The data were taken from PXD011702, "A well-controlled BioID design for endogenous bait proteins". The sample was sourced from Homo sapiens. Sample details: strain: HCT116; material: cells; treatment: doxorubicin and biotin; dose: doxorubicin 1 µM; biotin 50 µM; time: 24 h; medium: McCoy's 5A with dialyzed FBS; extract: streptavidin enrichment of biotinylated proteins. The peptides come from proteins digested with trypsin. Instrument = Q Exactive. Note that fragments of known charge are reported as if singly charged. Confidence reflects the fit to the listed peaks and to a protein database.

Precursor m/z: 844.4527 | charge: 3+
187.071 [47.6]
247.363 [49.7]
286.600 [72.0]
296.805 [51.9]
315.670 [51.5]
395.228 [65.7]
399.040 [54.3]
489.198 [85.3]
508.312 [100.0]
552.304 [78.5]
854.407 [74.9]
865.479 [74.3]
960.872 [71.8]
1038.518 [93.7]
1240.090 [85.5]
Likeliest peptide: TSQGDPIGLILLGEVALGNMYELK
Conf.: tentative, 60%
Ion assignments:
552.304 → y4
854.407 → y7 +GNM
1038.518 → y9 +AL
489.198 → b5